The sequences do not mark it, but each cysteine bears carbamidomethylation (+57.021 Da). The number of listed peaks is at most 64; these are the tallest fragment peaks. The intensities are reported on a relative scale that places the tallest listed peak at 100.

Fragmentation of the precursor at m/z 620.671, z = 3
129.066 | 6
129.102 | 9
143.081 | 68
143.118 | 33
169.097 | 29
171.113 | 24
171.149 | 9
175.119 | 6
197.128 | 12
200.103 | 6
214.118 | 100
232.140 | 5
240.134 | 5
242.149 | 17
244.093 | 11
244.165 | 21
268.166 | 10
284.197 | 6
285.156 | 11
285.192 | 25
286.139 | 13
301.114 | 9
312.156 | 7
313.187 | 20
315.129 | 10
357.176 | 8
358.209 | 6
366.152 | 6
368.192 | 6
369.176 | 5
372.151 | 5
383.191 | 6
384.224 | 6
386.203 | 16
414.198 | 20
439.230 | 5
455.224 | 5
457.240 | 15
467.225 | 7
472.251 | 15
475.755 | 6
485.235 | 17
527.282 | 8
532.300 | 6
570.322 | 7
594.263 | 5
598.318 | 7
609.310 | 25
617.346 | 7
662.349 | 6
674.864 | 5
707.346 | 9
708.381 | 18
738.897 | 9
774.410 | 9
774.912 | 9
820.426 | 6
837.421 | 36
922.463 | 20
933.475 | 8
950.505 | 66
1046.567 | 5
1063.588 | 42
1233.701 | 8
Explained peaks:
* 244.165 = y2
* 358.209 = y3
* 472.251 = y4
* 609.310 = y5
* 708.381 = y6
* 837.421 = y7
* 950.505 = y8
* 475.755 = y8^2+
* 1063.588 = y9
* 532.300 = y9^2+
* 1233.701 = y11
* 617.346 = y11^2+
* 674.864 = y12^2+
* 738.897 = y14^2+
* 774.410 = y15^2+
* 143.081 = b2
* 214.118 = b3
* 313.187 = b4
* 384.224 = b5
* 129.102 = y1-H2O
* 455.224 = y4-NH3
* 933.475 = y8-NH3
* 1046.567 = y9-NH3
* 285.192 = a4
* 129.066 = int AG
* 143.118 = int AV-CO
* 171.113 = int AV
* 200.103 = int AGA
* 242.149 = int AAV
* 244.093 = int GAD
* 284.197 = int GLI
* 286.139 = int DGL
* 301.114 = int GADG
* 315.129 = int AGAD
* 357.176 = int ADGL
* 366.152 = int HNN
* 774.912 = y15^2+ iso1
Proposed peptide: AAAVAGADGLIIEVHNNPK
ID confidence: 99%
Could also be: none
Explained intensity: 72%
Cleavages seen: 14 of 18
Source protein: Phospho-2-dehydro-3-deoxyheptonate aldolase AroF (aroF, L7VNE2)
Measured neutral mass: 1858.991 Da
Stretches of unproven order: G6-A7, G9-L10, P18-K19

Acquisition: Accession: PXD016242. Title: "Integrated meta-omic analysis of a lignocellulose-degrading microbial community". Sample details: organism: SEM1b microbial consortium (Ruminiclostridium thermocellum, Coprothermobacter proteolyticus, Methanothermobacter thermautotrophicus and others); material: cells from culture; medium: spruce cellulose medium; time: 13 h. Enzyme used for proteolysis: trypsin. Fragmentation by HCD; spectra measured on Q Exactive.